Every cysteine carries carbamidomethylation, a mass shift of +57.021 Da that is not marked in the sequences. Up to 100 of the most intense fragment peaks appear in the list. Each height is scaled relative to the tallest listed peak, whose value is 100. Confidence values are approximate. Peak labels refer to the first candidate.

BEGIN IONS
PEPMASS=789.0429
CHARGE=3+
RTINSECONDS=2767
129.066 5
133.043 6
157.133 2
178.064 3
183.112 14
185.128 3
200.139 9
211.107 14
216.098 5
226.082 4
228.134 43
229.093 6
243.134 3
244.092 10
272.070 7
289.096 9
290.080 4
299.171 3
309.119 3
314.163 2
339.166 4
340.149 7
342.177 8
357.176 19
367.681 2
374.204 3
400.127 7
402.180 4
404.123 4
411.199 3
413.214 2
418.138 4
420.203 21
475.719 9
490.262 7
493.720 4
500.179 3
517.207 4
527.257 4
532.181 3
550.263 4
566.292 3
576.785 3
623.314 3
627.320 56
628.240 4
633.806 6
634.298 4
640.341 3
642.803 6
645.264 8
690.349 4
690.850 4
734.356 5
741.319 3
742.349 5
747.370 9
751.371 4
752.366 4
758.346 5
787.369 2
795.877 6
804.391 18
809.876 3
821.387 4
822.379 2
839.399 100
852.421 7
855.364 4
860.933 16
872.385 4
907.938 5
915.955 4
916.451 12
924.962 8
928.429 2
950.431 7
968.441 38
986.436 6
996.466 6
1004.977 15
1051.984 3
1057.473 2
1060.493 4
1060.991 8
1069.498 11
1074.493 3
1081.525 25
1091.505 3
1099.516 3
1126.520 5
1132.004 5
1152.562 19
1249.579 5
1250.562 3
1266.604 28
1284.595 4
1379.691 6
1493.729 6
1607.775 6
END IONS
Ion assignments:
133.04	immonium C(cam)
157.13	int(AL-CO)
185.13	int(AL)
200.14	a2
211.11	b2-NH3
216.10	int(NE-CO)
226.08	int(NE-H2O)
228.13	b2
229.09	int(NN)
243.13	int(LE)
244.09	int(NE)
272.07	int(EC-H2O)
289.10	int(CQ)
290.08	int(EC)
299.17	int(LNA)
314.16	y5 2+
339.17	b3-H2O
340.15	b3-NH3
342.18	int(LNN)
357.18	b3
400.13	int(ECQ-H2O)
402.18	int(CQL)
404.12	int(NEC)
411.20	y7-H2O 2+
413.21	int(NLNA)
418.14	int(ECQ)
420.20	y7 2+
475.72	y8-H2O 2+
490.26	y4
500.18	b4-NH3
517.21	b4
532.18	int(NECQ)
576.79	y10 2+
627.32	y5
628.24	b5-NH3
633.81	y11 2+
645.26	b5
690.35	y12 2+
690.85	y12 2+ iso1
734.36	int(PDHRVE)
741.32	b6-NH3
742.35	y6
747.37	y13 2+
758.35	b6
795.88	y14-NH3 2+
804.39	y14 2+
821.39	y7-H2O
822.38	y7-NH3
839.40	y7
852.42	y15-NH3 2+
855.36	b7-NH3
860.93	y15 2+
872.39	b7
915.96	y16-H2O 2+
916.45	y16-NH3 2+
924.96	y16 2+
950.43	y8-H2O
968.44	y8
986.44	b8
996.47	y17-NH3 2+
1004.98	y17 2+
1060.49	y18-H2O 2+
1060.99	y18-NH3 2+
1069.50	y18 2+
1081.53	y9
1099.52	b9
1126.52	y19 2+
1152.56	y10
1249.58	y11-NH3
1266.60	y11
1284.60	b11
1379.69	y12
1493.73	y13
1607.78	y14
Best hit: LNECQLNNLNALEPDHRVES
Posterior probability: 0.99
Close rivals: none in contention
PTMs: only the fixed ones
Chemical formula: C97H157N31O36S
Calculated monoisotopic mass: 2364.1128 Da
Error: -2.5 ppm
Explained intensity: 88%
Backbone bonds with an ion: 16 of 19
Measured neutral mass: 2364.107 Da
Cleavage: one end was not made by the enzyme

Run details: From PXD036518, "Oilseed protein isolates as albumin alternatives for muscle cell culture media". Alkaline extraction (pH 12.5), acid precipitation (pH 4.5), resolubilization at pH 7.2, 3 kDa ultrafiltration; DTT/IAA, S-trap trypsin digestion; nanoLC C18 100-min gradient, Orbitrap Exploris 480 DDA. The sample: organism: Glycine max; material: soybean protein isolate; extract: alkaline extraction, acid precipitation, soluble at pH 7.2, ultrafiltration 3 kDa. Peptides were generated by digestion with trypsin. MS instrument: Orbitrap Exploris 480 | fragmentation: HCD.